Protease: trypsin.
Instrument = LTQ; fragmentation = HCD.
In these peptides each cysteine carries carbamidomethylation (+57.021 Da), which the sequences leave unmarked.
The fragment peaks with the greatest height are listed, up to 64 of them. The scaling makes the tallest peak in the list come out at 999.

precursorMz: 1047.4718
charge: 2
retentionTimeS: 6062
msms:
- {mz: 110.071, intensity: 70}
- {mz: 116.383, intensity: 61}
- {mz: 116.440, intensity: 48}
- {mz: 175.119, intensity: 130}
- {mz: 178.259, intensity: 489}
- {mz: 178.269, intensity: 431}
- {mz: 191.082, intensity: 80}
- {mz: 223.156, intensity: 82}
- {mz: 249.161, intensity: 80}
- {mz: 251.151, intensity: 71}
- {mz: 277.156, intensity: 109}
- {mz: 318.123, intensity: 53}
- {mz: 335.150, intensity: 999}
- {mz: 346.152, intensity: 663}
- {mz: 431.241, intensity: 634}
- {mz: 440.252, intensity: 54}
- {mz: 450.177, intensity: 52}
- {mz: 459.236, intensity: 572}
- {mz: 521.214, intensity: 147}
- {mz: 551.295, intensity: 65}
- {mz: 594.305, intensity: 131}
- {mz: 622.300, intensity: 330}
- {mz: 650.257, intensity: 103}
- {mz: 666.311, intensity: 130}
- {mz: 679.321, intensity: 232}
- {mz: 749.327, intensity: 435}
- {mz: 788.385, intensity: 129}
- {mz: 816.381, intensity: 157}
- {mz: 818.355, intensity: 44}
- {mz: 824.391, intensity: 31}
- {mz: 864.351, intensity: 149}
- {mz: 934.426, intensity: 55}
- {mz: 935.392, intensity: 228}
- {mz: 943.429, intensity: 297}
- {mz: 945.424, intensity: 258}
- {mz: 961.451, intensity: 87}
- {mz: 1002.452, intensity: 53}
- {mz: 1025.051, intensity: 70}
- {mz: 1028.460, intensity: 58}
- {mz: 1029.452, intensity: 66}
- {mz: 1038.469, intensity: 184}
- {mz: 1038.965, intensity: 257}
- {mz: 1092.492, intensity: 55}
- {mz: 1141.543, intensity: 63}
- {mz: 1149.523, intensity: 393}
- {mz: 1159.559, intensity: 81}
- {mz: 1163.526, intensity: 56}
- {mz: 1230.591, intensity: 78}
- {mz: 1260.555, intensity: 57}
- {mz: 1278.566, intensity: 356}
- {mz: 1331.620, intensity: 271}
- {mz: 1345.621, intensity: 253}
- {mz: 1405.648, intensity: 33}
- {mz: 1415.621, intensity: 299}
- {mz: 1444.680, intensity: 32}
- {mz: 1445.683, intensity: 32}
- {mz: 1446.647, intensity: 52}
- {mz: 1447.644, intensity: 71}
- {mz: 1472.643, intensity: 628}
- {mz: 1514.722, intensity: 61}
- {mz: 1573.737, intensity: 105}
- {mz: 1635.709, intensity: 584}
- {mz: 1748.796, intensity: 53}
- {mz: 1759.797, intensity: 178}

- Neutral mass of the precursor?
  Subtract 1.00728 from the m/z and multiply the result by 2: 2092.929 Da.

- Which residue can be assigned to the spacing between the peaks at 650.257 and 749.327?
  The difference is 99.070, which corresponds to valine (V), residue mass 99.068.

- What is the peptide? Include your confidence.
  #1 [Gln->pyro-Glu]-QPHIYGHETLADVEADCR 99%

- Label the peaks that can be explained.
  175.119 y(1), 335.150 y(2), 450.177 y(3), 521.214 y(4), 650.257 y(5), 749.327 y(6), 864.351 y(7), 935.392 y(8), 1149.523 y(10), 1278.566 y(11), 1415.621 y(12), 1472.643 y(13), 1635.709 y(14), 818.355 y(14)++, 1748.796 y(15), 943.429 y(16)++, 346.152 b(3), 459.236 b(4), 622.300 b(5), 679.321 b(6), 816.381 b(7), 945.424 b(8), 1159.559 b(10), 1230.591 b(11), 1345.621 b(12), 1444.680 b(13), 1573.737 b(14), 1759.797 b(16), 318.123 y(2)-NH3, 1260.555 y(11)-H2O, 934.426 y(16)-H2O++, 191.082 b(2)-H2O, 1028.460 b(9)-H2O, 1029.452 b(9)-NH3, 1141.543 b(10)-H2O, 431.241 a(4), 594.305 a(5), 788.385 a(7), 1038.469 precursor-H2O++, 1038.965 precursor-NH3++, 223.156 int(HI-CO), 249.161 int(IY-CO), 251.151 int(HI), 277.156 int(IY), 110.071 imm(H), 1445.683 b(13) M+1

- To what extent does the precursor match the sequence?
  +0.9 ppm, based on a calculated m/z of 1047.4709.